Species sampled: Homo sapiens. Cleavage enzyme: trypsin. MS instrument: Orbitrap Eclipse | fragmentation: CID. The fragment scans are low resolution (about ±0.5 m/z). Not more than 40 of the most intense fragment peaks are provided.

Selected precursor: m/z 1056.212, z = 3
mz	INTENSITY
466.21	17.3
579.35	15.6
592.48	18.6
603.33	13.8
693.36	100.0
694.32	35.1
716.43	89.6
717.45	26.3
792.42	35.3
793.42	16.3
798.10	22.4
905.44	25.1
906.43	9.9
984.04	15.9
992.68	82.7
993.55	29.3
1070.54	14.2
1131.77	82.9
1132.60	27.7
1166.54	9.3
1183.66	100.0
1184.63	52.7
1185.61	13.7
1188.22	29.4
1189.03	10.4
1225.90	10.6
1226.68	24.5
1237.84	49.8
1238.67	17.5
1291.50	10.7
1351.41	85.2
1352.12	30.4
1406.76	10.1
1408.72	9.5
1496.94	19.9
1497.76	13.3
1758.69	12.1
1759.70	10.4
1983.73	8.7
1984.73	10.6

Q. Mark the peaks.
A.
- y3 +QYR, 466.21
- y4 +L, 579.35
- y5 +N, 693.36
- y6 +V, 792.42
- y7 +L, 905.44
- y9 +NF, 1166.54
- y13, 1758.69
- y15^2+ +PQ, 992.68
- y19^2+, 1225.90
- b3 +[+304.2071]-ALN, 603.33
- b4 +I, 716.43
- b7 +PEQ, 1070.54
- b8 +L, 1183.66
- b8^2+, 592.48
- b10 +PQ, 1408.72
- b11^2+ +W, 798.10
- b16^2+, 1131.77
- b17^2+ +L, 1188.22
- b18^2+ +V, 1237.84
- b20^2+ +NL, 1351.41
- b22^2+ +QY, 1496.94
- y5 iso1, 694.32
- b4 iso1, 717.45
- y6 iso1, 793.42
- y7 iso1, 906.43
- b8 iso1, 1184.63
- y13 iso1, 1759.70

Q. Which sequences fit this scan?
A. [+304.2071]-ALNIPEQLPQWDMC[+57.0215]NFLVNLQYR
Certainty: confident